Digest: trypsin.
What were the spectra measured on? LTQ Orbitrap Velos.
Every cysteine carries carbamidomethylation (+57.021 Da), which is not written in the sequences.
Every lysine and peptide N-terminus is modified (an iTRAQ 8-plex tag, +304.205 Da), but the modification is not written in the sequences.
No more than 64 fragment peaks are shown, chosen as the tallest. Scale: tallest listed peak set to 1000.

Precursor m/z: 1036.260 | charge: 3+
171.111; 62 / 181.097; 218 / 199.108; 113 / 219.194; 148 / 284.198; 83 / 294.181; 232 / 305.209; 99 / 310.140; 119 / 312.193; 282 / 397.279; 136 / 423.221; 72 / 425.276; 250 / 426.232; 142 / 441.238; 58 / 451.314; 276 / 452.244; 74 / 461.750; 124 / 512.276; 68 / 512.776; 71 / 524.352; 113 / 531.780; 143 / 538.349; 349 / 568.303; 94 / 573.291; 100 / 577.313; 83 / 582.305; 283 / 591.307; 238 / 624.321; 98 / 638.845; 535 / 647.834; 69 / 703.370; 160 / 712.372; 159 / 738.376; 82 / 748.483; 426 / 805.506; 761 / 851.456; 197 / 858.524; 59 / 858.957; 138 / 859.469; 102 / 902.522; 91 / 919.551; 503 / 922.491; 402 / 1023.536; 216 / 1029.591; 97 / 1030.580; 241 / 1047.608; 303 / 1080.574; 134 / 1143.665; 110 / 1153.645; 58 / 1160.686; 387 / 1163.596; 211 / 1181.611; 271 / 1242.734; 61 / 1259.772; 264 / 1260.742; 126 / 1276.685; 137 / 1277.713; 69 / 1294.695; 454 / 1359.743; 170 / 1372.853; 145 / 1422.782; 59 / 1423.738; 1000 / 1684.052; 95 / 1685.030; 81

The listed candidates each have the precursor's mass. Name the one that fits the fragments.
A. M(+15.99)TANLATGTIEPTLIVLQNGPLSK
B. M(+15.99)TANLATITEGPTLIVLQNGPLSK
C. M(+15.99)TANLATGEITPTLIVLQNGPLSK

Answer: A

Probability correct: 99%
Assignments: {"y1": 451.31, "y2": 538.35, "y4": 748.48, "y5": 805.51, "y6": 919.55, "y7": 1047.61, "y8": 1160.69, "y9": 1259.77, "y10": 1372.85, "y13": 1684.05, "b1": 452.24, "b3": 624.32, "b4": 738.38, "b5": 851.46, "b6": 922.49, "b7": 1023.54, "b8": 1080.57, "b9": 1181.61, "b10": 1294.70, "b11": 1423.74, "y6-NH3": 902.52, "y7-H2O": 1029.59, "y8-NH3": 1143.67, "y9-NH3": 1242.73, "b9-H2O": 1163.60, "b10-H2O": 1276.69, "b11-CH4SO": 1359.74, "parent-NH3 3+": 1030.58, "internal-PT-CO": 171.11, "internal-PT-H2O": 181.10, "internal-PT": 199.11, "internal-PTL-H2O": 294.18, "internal-PTL": 312.19, "internal-PTLI": 425.28}